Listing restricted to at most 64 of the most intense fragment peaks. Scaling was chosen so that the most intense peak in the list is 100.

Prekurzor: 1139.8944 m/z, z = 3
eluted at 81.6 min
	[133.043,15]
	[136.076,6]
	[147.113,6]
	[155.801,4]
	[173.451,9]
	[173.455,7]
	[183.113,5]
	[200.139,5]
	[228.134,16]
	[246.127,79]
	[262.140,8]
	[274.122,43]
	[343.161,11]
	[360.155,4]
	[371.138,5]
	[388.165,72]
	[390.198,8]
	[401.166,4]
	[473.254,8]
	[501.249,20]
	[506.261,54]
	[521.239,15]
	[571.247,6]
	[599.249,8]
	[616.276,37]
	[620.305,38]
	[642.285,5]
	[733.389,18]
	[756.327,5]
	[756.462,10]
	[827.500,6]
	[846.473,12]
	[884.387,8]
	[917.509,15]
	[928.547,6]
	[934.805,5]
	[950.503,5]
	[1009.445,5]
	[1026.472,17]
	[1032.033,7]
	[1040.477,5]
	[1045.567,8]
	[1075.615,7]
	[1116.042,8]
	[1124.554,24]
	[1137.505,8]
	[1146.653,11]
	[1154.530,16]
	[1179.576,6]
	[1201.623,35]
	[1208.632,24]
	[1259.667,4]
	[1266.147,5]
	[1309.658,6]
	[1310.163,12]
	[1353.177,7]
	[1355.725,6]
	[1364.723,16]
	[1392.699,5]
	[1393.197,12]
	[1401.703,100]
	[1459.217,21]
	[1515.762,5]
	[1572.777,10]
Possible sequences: {"C(cam)INLDPSSEPEIYGAIRQDALLENVVMNEK": "99%"}
Modifications: carbamidomethylation on C1
Backbone bonds with an ion: 15 of 29
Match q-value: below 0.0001
Protein match: Phosphoenolpyruvate carboxykinase (ATP) (pckA, A0AA86AKD5)
Residues: 273-302
Organism: Sulfurospirillum multivorans
Order taken from the database: C1-I2, P10-I12, G14-D19, A20-V25, N28-E29
Peak assignments: 147.11 [y1 +K], 390.20 [y3 +NE], 521.24 [y4 +M], 620.31 [y5 +V], 1259.67 [y11], 950.50 [y17++], 1032.03 [y18++ +Y], 1201.62 [y21++ +PEI], 1266.15 [y22++ +E], 1309.66 [y23++ +S], 1353.18 [y24++ +S], 1401.70 [y25++ +P], 1459.22 [y26++ +D], 1515.76 [y27++ +L], 1572.78 [y28++ +N], 274.12 [b2 +C(cam)I], 388.17 [b3 +N], 501.25 [b4 +L], 616.28 [b5 +D], 1392.70 [y25-H2O++], 1393.20 [y25-NH3++], 371.14 [b3-NH3], 599.25 [b5-NH3], 133.04 [a1], 246.13 [a2], 473.25 [a4], 200.14 [int. IN-CO], 228.13 [int. IN], 343.16 [int. NLD], 401.17 [int. PSSE], 136.08 [imm(Y)], 1310.16 [y23++ iso1]

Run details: Species listed for the study: Sulfurospirillum multivorans and Sulfurospirillum cavolei NBRC 109482. Conditions of this sample: material: cells; extract: crude extract, short SDS gel cleanup. Digestion was done with trypsin. MS instrument: Orbitrap Fusion | fragmentation: HCD.